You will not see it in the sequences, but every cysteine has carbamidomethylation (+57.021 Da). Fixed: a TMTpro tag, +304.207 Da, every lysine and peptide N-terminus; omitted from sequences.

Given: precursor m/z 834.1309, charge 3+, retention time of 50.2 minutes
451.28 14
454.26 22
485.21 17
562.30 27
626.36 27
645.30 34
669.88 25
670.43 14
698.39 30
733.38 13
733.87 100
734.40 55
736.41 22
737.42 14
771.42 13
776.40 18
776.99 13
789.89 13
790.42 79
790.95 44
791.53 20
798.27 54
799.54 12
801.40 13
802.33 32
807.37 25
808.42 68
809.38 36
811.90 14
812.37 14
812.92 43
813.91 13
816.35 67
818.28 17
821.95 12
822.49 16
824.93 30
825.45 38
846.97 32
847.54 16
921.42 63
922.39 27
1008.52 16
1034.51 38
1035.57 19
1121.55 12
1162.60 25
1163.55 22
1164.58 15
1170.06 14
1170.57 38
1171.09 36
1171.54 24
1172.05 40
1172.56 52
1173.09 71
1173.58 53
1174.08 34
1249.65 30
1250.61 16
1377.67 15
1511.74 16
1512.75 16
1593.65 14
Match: KAVSEQSGAIIYCPVNR
Confidence: 99%
Matched intensity: 39%
Backbone bonds with an ion: 10 of 16
Protein's organism: Homo sapiens
Ions assigned: [(733.87, "b9++"), (808.42, "y6"), (921.42, "y7"), (790.95, "b10++"), (1034.51, "y8"), (809.38, "y6 iso1"), (645.30, "y5"), (846.97, "y15++ or b11++"), (1249.65, "y11"), (698.39, "b8++"), (562.30, "b5++"), (626.36, "b6++"), (922.39, "y7 iso1"), (1162.60, "y10"), (669.88, "b7++"), (454.26, "b3++"), (1035.57, "y8 iso1"), (485.21, "y4"), (1250.61, "y11 iso1"), (1008.52, "b13++"), (1377.67, "y12"), (1593.65, "y14")]

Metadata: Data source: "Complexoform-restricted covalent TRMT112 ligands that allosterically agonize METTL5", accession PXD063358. Taxon: Homo sapiens. Experimental condition: strain: Ramos; material: cells; extract: streptavidin enrichment of probe-labelled proteins (protein-directed ABPP); method: TMT multiplex, MS3, Orbitrap; multiplexed conditions: DMSO or competitors FWG-1A, FWG-1B, FWG-2A, FWG-2B (50 µM, 3 h) followed by alkyne probes FWG-3A, FWG-3B, FWG-4A, FWG-4B (10 µM, 1 h); fraction: 09. Proteolysis was carried out with trypsin. Ions fragmented via CID. Expect fragment mass errors of up to 0.5 m/z.